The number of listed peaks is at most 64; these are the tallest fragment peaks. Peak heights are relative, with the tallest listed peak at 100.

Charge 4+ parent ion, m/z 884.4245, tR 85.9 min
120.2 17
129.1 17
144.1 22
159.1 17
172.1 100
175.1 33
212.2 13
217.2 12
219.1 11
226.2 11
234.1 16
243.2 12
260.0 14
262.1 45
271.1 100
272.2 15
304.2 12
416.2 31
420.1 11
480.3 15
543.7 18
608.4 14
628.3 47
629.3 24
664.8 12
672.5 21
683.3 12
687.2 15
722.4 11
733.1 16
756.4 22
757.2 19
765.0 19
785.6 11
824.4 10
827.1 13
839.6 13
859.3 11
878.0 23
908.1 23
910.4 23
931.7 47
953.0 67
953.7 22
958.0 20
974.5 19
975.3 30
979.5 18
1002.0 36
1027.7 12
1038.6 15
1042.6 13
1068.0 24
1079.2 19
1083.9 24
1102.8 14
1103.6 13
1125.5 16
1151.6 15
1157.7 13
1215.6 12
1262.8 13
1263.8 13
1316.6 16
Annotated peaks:
175.1  y(1)
416.2  y(3)
628.3  y(5)
756.4  y(6)
974.5  y(8)
1215.6  y(10)
608.4  y(10)++
672.5  y(11)++
765.0  y(13)++
975.3  y(16)++
1068.0  y(17)++
1125.5  y(18)++
878.0  y(22)+++
953.0  y(24)+++
172.1  b(2)
271.1  b(3)
1151.6  b(20)-H2O++
144.1  a(2)
243.2  a(3)
1002.0  y(25)+++ or b(26)+++
1316.6  b(23)++ or y(22)++
120.2  imm(F)
159.1  imm(W)
629.3  y(5) isotope
Proposed peptide: NGVFNFPQSGTHNWAYWGQQLQAM(ox)KPDLQR
Match probability: 0.99
Chemical formula: C159H228N46O45S | Monoisotopic mass: 3533.6687 Da | Intensity explained: 53% | Cleavages seen: 15 of 29 | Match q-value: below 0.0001 | Species: Mycolicibacterium smegmatis | Precursor neutral mass: 3533.669 Da

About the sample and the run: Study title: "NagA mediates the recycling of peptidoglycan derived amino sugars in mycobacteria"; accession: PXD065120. The sample originates from Mycolicibacterium smegmatis. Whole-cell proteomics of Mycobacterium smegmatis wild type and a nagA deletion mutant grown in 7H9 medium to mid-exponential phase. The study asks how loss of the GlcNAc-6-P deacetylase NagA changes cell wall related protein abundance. Recorded for this sample: material: whole cells; medium: Middlebrook 7H9; time: mid-exponential phase (OD600 0.8); genotype: wild type. The enzyme used for digestion was trypsin. Recorded on Orbitrap Fusion. Fragments were measured at unit resolution, so match them within 0.5 m/z.